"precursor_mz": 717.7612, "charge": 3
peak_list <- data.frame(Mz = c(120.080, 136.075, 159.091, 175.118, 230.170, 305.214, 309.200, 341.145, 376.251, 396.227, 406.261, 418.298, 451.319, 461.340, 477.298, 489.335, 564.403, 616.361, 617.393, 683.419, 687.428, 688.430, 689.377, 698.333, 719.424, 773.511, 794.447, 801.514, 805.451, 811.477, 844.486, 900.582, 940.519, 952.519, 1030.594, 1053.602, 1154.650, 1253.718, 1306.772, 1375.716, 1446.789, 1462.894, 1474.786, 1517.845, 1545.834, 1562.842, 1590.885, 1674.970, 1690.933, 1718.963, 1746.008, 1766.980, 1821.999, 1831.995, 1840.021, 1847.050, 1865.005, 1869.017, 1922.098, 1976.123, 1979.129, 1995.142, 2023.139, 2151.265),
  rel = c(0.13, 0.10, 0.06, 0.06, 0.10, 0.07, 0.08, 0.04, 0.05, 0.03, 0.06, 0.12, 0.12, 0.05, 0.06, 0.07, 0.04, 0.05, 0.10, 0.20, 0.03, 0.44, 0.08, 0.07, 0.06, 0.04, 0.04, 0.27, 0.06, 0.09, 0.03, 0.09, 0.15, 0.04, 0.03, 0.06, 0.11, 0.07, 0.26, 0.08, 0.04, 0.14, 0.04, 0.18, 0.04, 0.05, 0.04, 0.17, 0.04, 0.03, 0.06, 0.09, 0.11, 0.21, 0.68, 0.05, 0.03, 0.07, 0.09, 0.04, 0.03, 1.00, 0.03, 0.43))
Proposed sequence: no peptide assigned
Measured neutral mass: 2150.262 Da

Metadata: Species: Mus musculus. Sample conditions: material: chondrocytes; extract: total protein (unenriched); fraction: 11. The digesting enzyme was trypsin. MS used: Orbitrap Fusion Lumos.